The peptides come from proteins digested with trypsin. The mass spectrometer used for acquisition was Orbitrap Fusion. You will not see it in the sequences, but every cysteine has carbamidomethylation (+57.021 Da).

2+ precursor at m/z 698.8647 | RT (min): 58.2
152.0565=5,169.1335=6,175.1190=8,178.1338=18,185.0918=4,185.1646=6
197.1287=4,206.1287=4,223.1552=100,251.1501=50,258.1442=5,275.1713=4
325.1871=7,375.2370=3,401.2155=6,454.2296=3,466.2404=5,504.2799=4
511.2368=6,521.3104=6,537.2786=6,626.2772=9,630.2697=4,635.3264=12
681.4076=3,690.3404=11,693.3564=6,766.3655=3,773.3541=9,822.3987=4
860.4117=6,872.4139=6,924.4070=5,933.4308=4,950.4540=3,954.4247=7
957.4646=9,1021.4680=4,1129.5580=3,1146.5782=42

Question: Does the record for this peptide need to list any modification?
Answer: Modifications to report: none.

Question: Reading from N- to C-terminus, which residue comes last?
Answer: Lysine, i.e. K.

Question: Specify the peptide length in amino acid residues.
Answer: Its length is 12 residues.

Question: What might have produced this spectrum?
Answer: HIPVQEGDFVQK
Match probability: 0.99

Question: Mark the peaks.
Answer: 169.1335 = int(PV-CO) | 197.1287 = int(PV) | 223.1552 = a2 | 251.1501 = b2 | 258.1442 = y2-NH3 | 275.1713 = y2 | 325.1871 = int(PVQ) | 454.2296 = int(PVQE) | 504.2799 = y4-NH3 | 521.3104 = y4 | 626.2772 = int(PVQEGD) | 693.3564 = y6 | 822.3987 = y7 | 933.4308 = y8-NH3 | 950.4540 = y8 | 1129.5580 = y10-NH3 | 1146.5782 = y10

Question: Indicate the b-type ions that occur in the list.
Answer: b2.